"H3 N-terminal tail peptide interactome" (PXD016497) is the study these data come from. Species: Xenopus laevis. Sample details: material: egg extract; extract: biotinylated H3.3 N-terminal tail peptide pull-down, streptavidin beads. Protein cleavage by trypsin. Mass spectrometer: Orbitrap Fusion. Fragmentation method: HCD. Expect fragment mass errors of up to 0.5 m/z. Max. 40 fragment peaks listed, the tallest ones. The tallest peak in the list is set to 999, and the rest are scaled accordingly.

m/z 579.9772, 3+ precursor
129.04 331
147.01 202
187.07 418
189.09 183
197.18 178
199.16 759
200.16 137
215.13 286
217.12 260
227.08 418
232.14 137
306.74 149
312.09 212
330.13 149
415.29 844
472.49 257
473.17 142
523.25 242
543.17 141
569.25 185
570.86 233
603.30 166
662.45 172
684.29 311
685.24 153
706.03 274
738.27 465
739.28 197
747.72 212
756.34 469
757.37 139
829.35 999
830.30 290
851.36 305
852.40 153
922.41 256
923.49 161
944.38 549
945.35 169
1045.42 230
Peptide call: LLTSGENTALSQYKGR
Chance of being right: 0.99
Calculated monoisotopic mass: 1736.9057 Da; Explained intensity: 46%; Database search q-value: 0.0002; From protein: Glutathione peroxidase (gpx1.L, A0A8J0Q3V1); Position in protein: 27-42; Organism: Xenopus laevis; Measured neutral mass: 1736.910 Da; Residues whose order the peaks leave open: G5-E6, N7-T8, S11-Q12, Y13-K14, G15-R16
Fragment ions:
232.14 → y_2
523.25 → y_4
738.27 → y_6
851.36 → y_7
922.41 → y_8
569.25 → y_10^2+
662.45 → y_12^2+
706.03 → y_13^2+
756.34 → y_14^2+
227.08 → b_2
415.29 → b_4
215.13 → y_2-NH3
199.16 → a_2
739.28 → y_6 iso1
852.40 → y_7 iso1
923.49 → y_8 iso1